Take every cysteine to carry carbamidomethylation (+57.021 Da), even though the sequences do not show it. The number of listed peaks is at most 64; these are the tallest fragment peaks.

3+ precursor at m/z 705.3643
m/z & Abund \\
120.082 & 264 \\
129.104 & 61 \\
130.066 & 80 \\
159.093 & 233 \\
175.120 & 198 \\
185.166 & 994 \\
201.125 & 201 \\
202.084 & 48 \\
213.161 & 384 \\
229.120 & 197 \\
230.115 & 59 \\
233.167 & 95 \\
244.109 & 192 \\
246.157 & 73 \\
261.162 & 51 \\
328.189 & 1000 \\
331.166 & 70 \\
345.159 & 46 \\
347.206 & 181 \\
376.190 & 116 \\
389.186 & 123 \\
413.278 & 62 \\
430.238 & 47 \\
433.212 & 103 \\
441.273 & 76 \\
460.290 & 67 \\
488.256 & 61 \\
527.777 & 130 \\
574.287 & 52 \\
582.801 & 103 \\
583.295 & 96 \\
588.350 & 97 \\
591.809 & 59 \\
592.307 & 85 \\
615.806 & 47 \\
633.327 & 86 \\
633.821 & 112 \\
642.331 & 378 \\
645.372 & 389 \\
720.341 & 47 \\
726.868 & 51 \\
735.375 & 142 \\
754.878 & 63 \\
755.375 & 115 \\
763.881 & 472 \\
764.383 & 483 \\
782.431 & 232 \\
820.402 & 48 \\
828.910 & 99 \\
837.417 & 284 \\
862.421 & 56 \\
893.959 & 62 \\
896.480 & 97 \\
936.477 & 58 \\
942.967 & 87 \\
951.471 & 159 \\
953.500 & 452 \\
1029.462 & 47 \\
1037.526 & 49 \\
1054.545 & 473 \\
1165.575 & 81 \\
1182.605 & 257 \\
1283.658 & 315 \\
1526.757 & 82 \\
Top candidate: LVDLFGWTQTGNHGQITAR, 0.99
Mods: none
Elemental formula: C94H144N28O28
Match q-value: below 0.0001
Precursor neutral mass: 2113.071 Da
Order not shown by the fragments: L1-V2
Matched peaks:
mz,ion
175.120,y1 +R
246.157,y2 +A
347.206,y3 +T
460.290,y4 +I
782.431,y7 +HGQ
896.480,y8 +N
953.500,y9 +G
1054.545,y10 +T
527.777,y10²⁺
1182.605,y11 +Q
591.809,y11²⁺
1283.658,y12 +T
642.331,y12²⁺
837.417,y15²⁺ +FGW
893.959,y16²⁺ +L
951.471,y17²⁺ +D
213.161,b2 +LV
328.189,b3 +D
441.273,b4 +L
588.350,b5 +F
645.372,b6 +G
735.375,b13²⁺
1526.757,b14 +G
763.881,b14²⁺
936.477,y9-NH3
1037.526,y10-NH3
1165.575,y11-NH3
582.801,y11-H2O²⁺
583.295,y11-NH3²⁺
633.327,y12-H2O²⁺
633.821,y12-NH3²⁺
755.375,y14-NH3²⁺
828.910,y15-NH3²⁺
942.967,y17-NH3²⁺
754.878,b14-H2O²⁺
185.166,a2
413.278,a4
201.125,DL-CO internal
229.120,DL internal
230.115,TQ internal
233.167,LF-CO internal
244.109,GW internal
261.162,LF internal
331.166,TQT internal
345.159,GWT internal
376.190,DLF internal
433.212,DLFG internal
120.082,imm. F
159.093,imm. W
592.307,y11²⁺ isotope
764.383,b14²⁺ isotope

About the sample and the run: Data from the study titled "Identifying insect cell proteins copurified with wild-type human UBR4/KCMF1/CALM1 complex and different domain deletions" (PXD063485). The sample was prepared from Trichoplusia ni. The proteins underwent trypsin digestion. Acquisition details: instrument Orbitrap Exploris 480, fragmentation HCD.